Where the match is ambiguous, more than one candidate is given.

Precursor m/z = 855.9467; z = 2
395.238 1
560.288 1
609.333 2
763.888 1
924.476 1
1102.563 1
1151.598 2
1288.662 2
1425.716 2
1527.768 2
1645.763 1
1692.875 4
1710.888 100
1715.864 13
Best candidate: LATHHNLSLDIFSSR, strong
Modified residues: none
Monoisotopic mass: 1709.8849 Da
Measured neutral mass: 1709.879 Da
Peptide ends: one end was not made by the enzyme
Residues whose order the peaks leave open: L1-A2, N6-L7, S8-D10, I11-R15
Matched peaks:
560.288  b5
609.333  y5
763.888  y13 2+
924.476  y8
1102.563  b10
1151.598  y10
1288.662  y11
1425.716  y12
1710.888  p

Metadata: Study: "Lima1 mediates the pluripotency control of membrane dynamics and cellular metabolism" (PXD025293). The sample was sourced from Mus musculus. Sample details: treatment: proximity-dependent biotinylation of Lima1 interactors; extract: anti-biotin antibody enrichment of biotinylated peptides. Digested with trypsin. Acquired on timsTOF Pro. The software merged each recognised isotope cluster into one peak at charge 1.